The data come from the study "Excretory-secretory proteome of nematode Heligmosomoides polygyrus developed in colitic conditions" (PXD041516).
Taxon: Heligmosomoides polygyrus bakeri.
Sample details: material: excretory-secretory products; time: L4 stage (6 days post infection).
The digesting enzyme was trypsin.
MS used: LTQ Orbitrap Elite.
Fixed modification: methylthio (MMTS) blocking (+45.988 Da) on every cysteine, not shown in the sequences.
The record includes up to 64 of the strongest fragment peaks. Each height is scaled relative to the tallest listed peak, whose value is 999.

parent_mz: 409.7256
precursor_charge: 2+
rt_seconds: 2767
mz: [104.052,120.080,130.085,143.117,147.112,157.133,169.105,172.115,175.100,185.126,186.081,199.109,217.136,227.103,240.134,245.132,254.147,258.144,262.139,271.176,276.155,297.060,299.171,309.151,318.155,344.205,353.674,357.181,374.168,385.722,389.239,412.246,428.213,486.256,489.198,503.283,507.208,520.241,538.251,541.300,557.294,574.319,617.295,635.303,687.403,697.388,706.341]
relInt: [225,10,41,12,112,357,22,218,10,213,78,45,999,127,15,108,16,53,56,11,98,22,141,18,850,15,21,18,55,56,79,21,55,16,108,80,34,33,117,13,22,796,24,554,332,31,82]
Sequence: MIANLEK - 99%
Formula: C35H63N9O11S; Calculated monoisotopic mass: 817.4368 Da; Mass error: -0.2 ppm; Source protein: C-type lectin domain-containing protein (HPBE_LOCUS14505, A0A3P7ZD72); Protein positions: 536-542; Protein's organism: Heligmosomoides polygyrus; Neutral mass: 817.437 Da
Matched peaks: 104.052 is Imm-M; 130.085 is y1-NH3; 147.112 is y1; 217.136 is a2; 245.132 is b2; 258.144 is y2-H2O; 276.155 is y2; 299.171 is int IAN; 344.205 is y6(2+); 389.239 is y3; 428.213 is int ANLE; 486.256 is y4-NH3; 503.283 is y4; 557.294 is y5-NH3; 574.319 is y5; 687.403 is y6